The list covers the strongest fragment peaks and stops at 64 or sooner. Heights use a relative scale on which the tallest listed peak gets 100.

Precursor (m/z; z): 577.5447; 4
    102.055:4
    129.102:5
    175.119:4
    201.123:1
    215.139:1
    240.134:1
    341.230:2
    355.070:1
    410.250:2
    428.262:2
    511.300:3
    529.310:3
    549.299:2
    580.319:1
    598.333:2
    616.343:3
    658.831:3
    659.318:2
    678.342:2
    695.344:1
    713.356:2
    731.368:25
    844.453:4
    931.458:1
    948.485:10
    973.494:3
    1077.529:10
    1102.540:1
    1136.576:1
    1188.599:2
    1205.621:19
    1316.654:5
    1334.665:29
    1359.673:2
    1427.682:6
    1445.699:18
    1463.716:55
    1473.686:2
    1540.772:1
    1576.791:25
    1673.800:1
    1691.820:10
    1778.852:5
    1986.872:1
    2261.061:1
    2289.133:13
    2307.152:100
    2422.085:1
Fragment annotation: 102.055 -> imm E, 175.119 -> y(1), 201.123 -> internal-SL, 341.230 -> b(3), 410.250 -> b(4)-H2O, 428.262 -> b(4), 511.300 -> b(5)-H2O, 529.310 -> b(5), 549.299 -> y(5), 598.333 -> b(6)-H2O, 616.343 -> b(6), 658.831 -> y(11)-H2O²⁺, 659.318 -> y(11)-NH3²⁺, 678.342 -> y(6), 713.356 -> b(7)-H2O, 731.368 -> b(7), 844.453 -> b(8), 931.458 -> y(8)-NH3, 948.485 -> y(8), 973.494 -> b(9), 1077.529 -> y(9), 1102.540 -> b(10), 1188.599 -> y(10)-NH3, 1205.621 -> y(10), 1316.654 -> y(11)-H2O, 1334.665 -> y(11), 1359.673 -> b(12), 1445.699 -> y(12)-H2O, 1463.716 -> y(12), 1576.791 -> y(13), 1673.800 -> y(14)-H2O, 1691.820 -> y(14), 1778.852 -> y(15), 2307.152 -> precursor
Likeliest peptide: RLASTSDIEEKENRESSSLR, probability 99%
Modifications: none | Elemental formula: C92H159N31O38 | Theoretical neutral mass: 2306.1462 Da | Precursor error: +1.5 ppm | Share of listed intensity explained: 90% | Bond coverage: 13 of 19 | Observed mass: 2306.150 Da

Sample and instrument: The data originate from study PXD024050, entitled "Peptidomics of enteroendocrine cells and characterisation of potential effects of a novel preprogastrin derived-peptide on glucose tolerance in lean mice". The sample comes from Mus musculus. Digestion enzyme: none used. Spectra from Q Exactive.